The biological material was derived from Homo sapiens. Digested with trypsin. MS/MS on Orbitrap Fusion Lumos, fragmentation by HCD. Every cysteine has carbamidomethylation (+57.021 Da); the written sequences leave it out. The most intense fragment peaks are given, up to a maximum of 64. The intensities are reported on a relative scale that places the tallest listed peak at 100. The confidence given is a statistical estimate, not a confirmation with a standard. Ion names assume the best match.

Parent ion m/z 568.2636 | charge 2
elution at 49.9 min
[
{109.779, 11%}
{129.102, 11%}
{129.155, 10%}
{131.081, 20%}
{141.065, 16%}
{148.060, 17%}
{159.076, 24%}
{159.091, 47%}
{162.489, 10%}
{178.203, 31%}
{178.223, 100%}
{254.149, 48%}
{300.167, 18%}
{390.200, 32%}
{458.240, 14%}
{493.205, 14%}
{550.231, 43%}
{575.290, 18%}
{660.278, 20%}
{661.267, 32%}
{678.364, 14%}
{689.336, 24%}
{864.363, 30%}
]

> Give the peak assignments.
mz,ion
131.08,a2
141.07,b2-H2O
148.06,y1
159.08,b2
159.09,imm. W
254.15,b3-H2O
390.20,y2
458.24,b4
550.23,y3
660.28,y4-H2O
661.27,y4-NH3
864.36,y5

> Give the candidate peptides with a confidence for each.
GTLWQCK[+114.0429]E
Assignment confidence: high

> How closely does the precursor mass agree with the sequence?
Compared with the calculated m/z (568.2637), the error amounts to -0.1 ppm.

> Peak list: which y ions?
y1, y2, y3 and y5.

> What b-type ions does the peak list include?
b2 and b4.

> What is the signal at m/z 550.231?
m/z 550.231 is assigned as y3, that is, the last 3 residues (CKE), charge 1+.